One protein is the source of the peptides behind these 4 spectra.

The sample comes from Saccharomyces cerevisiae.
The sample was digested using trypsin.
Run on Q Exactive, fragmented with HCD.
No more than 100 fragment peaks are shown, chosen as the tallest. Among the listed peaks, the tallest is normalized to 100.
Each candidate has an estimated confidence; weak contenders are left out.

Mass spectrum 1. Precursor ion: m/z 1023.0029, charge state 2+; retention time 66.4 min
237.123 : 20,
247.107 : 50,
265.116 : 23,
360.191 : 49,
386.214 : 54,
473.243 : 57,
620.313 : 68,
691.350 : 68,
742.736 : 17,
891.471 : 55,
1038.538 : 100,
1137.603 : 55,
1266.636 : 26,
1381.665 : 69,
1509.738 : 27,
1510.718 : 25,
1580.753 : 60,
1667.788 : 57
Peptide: YTLSAQDEVFSLAFSPNR, probability 0.99
Identified fragments: 386.214 = y3 +PNR, 473.243 = y4 +S, 620.313 = y5 +F, 691.350 = y6 +A, 891.471 = y8 +SL, 1038.538 = y9 +F, 1137.603 = y10 +V, 1266.636 = y11 +E, 1381.665 = y12 +D, 1509.738 = y13 +Q, 1580.753 = y14 +A, 1667.788 = y15 +S, 265.116 = b2 +YT, 247.107 = b2-H2O, 360.191 = b3-H2O, 237.123 = a2

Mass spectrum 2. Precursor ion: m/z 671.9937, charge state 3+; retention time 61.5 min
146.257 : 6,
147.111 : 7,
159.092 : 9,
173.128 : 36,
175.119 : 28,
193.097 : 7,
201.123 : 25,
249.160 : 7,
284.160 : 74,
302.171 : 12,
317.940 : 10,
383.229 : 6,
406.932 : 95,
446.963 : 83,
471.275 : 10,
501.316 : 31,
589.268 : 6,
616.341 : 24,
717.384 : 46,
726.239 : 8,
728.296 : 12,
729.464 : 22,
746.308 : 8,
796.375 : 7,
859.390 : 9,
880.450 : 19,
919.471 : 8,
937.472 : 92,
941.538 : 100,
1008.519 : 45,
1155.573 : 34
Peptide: WSADGQTLFAGYTDNVIR, probability 0.99
Identified fragments: 175.119 = y1 +R, 501.316 = y4 +NVI, 616.341 = y5 +D, 717.384 = y6 +T, 880.450 = y7 +Y, 937.472 = y8 +G, 1008.519 = y9 +A, 1155.573 = y10 +F, 746.308 = b7, 859.390 = b8 +L, 919.471 = y8-H2O, 728.296 = b7-H2O, 159.092 = imm(W)

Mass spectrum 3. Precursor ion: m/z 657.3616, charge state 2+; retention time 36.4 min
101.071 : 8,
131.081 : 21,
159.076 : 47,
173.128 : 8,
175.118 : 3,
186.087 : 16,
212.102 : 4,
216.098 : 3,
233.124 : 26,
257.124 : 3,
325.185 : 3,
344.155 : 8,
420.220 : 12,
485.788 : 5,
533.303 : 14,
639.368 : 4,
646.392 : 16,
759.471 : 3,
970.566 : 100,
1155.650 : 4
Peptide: SAGQPNLLLSASR, probability 0.99
Identified fragments: 175.118 = y1 +R, 420.220 = y4 +SAS, 533.303 = y5 +L, 646.392 = y6 +L, 759.471 = y7 +L, 970.566 = y9 +PN, 485.788 = y9++, 1155.650 = y11 +GQ, 159.076 = b2 +SA, 216.098 = b3 +G, 344.155 = b4 +Q, 131.081 = a2, 186.087 = GQ internal, 212.102 = PN internal, 257.124 = AGQ internal, 325.185 = PNL internal, 101.071 = imm(Q)

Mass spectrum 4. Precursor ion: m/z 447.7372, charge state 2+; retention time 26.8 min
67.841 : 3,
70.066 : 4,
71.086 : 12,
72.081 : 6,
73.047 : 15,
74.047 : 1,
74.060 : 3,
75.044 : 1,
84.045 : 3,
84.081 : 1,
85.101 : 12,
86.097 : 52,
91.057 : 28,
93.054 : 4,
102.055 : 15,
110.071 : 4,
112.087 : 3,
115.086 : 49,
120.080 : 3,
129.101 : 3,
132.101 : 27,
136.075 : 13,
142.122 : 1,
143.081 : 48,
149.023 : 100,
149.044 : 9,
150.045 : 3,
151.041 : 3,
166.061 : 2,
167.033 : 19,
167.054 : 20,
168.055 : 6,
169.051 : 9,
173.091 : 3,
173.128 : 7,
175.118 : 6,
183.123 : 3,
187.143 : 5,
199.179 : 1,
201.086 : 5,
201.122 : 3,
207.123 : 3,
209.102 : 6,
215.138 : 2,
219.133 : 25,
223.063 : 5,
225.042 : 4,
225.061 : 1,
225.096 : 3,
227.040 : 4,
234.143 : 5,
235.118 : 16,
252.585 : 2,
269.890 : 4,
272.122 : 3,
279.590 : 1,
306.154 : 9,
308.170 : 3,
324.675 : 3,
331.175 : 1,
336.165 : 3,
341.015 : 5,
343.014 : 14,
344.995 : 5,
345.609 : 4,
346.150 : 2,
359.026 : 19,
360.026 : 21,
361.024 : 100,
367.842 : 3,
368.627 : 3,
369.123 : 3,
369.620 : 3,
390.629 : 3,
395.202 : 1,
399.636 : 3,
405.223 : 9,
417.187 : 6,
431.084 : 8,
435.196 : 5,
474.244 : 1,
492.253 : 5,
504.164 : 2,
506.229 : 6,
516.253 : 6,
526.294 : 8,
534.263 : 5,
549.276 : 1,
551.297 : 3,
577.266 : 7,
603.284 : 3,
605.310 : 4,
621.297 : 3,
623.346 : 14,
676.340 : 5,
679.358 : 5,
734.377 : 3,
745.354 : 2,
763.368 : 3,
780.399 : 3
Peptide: AAEPHAVSL, probability 0.99
Identified fragments: 132.101 = y1 +L, 219.133 = y2 +S, 526.294 = y5 +HAV, 623.346 = y6 +P, 143.081 = b2 +AA, 272.122 = b3 +E, 506.229 = b5 +PH, 577.266 = b6 +A, 676.340 = b7 +V, 763.368 = b8 +S, 201.122 = y2-H2O, 734.377 = y7-H2O, 745.354 = b8-H2O, 115.086 = a2, 549.276 = a6, 306.154 = PHA internal, 308.170 = HAV internal, 395.202 = HAVS internal, 405.223 = PHAV internal, 435.196 = AEPH internal, 492.253 = PHAVS internal, 70.066 = imm(P), 72.081 = imm(V), 84.045 = imm(E-H2O), 86.097 = imm(L/I), 102.055 = imm(E), 110.071 = imm(H)

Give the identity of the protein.
Small ribosomal subunit protein RACK1 (ASC1, P38011).

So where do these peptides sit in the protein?
SAGQPNLLLSASR (26-38), YTLSAQDEVFSLAFSPNR (232-249), AAEPHAVSL (284-292), WSADGQTLFAGYTDNVIR (294-311).

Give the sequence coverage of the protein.
Residues covered: 58; residues in the protein: 319; coverage: 18%.